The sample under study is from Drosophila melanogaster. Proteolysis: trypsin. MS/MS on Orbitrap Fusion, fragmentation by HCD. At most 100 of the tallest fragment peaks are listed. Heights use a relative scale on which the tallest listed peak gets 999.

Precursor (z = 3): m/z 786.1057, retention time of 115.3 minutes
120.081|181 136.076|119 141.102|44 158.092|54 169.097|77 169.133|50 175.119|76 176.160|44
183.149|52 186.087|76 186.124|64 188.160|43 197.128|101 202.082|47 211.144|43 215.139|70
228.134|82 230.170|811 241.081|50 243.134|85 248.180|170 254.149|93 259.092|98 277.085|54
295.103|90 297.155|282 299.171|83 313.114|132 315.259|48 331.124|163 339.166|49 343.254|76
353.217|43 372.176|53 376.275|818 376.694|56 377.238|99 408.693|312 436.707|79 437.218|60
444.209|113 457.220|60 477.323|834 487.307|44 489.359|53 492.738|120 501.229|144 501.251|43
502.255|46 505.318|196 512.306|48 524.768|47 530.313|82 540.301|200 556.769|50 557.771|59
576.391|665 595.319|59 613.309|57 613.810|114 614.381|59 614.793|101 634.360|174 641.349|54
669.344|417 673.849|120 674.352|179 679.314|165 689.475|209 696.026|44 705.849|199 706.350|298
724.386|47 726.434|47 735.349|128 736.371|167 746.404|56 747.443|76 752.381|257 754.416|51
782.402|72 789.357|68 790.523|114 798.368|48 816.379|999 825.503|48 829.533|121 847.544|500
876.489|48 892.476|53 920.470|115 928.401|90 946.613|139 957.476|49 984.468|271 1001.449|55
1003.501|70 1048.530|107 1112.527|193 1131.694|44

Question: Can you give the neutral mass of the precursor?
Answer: In daltons, 2355.295, from (m/z − 1.00728) × 3.

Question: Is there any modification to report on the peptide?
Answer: Yes. To report: a TMT 6/10/11-plex tag on the N-terminus, oxidation on M4 and a TMT 6/10/11-plex tag on K17.

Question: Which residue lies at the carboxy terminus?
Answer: That is lysine (K).

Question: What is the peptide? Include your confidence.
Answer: [TMT6plex]-FYEM[Oxidation]PAQLNAVGTLVTK[TMT6plex]
Confidence: 0.99

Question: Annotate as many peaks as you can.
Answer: y1 376.275 | y2 477.323 | y3 576.391 | y4 689.475 | y5 790.523 | y6 847.544 | y7 946.613 | y9 1131.694 | b1 377.238 | b2 540.301 | b3 669.344 | b4 816.379 | b6 984.468 | b7 1112.527 | y6-H2O 829.533 | y10-NH3^2 614.381 | b4-CH4SO 752.381 | b4-H2O 798.368 | b6-CH4SO 920.470 | b7-CH4SO 1048.530 | a2 512.306 | a3 641.349 | internal PA-CO 141.102 | internal NA-CO 158.092 | internal PA 169.097 | internal NA 186.087 | internal TL-H2O 197.128 | internal TL 215.139 | internal LN 228.134 | internal EM[Oxidation] 277.085 | internal PAQ 297.155 | internal LNA 299.171 | internal PAQLNA 595.319 | imm F 120.081 | imm Y 136.076 | tag ion 230.170